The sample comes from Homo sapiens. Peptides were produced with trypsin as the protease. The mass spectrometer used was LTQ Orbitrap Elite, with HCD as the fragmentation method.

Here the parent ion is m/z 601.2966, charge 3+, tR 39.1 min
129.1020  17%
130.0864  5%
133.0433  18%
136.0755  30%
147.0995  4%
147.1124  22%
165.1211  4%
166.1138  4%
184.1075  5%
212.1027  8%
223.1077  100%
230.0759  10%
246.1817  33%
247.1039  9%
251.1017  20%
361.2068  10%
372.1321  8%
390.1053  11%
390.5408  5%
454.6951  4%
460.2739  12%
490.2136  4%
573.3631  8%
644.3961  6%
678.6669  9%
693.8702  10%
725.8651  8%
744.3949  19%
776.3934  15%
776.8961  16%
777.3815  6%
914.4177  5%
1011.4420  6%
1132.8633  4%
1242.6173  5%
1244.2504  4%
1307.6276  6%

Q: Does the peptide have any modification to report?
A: Yes, this peptide carries oxidation on M11.

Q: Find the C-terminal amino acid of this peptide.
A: The residue is lysine (K).

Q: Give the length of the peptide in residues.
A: Peptide length = 17 residues.

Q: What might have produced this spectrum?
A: SYTGSRSASNM(ox)AIVDVK
How sure: very high, 99%
Competing matches: none

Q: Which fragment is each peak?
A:
y1-H2O	129.1020
y1-NH3	130.0864
immonium Y	136.0755
y1	147.1124
a2	223.1077
y2	246.1817
b2	251.1017
y3	361.2068
y4	460.2739
y5	573.3631
y6	644.3961
y14-CH4SO++	693.8702
y14++	725.8651
y15-CH4SO++	744.3949
y15++	776.3934
y15++ isotope	776.8961
b10	1011.4420

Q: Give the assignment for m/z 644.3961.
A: Peak m/z 644.3961 -> y6: the last 6 residues (AIVDVK), charge 1+.

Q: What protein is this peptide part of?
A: Alpha-2-macroglobulin (A2M, P01023), residues 1368 to 1384.

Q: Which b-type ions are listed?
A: b2 and b10.

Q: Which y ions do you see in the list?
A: y1, y2, y3, y4, y5, y6, y14 and y15.